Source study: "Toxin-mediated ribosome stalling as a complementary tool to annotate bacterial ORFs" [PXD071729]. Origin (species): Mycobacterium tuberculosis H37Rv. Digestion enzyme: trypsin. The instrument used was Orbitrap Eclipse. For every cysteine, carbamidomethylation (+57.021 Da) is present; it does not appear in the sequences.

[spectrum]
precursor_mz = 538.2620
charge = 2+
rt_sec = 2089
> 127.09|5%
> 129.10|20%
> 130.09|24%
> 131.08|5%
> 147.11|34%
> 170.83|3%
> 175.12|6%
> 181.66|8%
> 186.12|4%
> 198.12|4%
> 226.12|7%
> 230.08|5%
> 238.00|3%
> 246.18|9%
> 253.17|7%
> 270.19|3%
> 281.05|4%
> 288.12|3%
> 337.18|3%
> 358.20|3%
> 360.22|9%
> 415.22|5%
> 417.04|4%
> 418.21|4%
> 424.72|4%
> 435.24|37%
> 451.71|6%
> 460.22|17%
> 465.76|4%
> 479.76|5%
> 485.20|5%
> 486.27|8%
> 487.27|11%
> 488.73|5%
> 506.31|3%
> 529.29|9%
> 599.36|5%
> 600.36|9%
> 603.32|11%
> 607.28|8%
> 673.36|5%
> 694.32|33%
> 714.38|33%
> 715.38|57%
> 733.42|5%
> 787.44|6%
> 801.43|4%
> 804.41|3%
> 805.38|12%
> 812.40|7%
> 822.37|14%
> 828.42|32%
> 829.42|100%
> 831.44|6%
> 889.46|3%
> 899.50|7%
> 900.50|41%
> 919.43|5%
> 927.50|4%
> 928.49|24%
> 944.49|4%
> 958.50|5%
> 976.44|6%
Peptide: VGPQSGDPYR - 99%
Modifications: none
Calculated monoisotopic mass: 1074.5094 Da
Precursor error: +0.0 ppm
Explained intensity: 22%
Bond coverage: 7 of 9
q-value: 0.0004
Organism: Mycobacterium tuberculosis
Residues the ladder does not order: G6-D7, P8-Y9
Ion assignments:
129.10 → a2+
175.12 → y1+
418.21 → y3-NH3+
435.24 → y3+
451.71 → y8-NH3++
460.22 → y8++
485.20 → internal-PQSGD
488.73 → y9++
607.28 → y5+
694.32 → y6+
822.37 → y7+
919.43 → y8+
976.44 → y9+
Probable co-eluting peptide: LRSEIDNVK [z=2] - y1+ 147.11, y2+ 246.18, b2+ 270.19, y3+ 360.22, b4+ 486.27, b6+ 714.38, y7+ 804.41, b7+ 828.42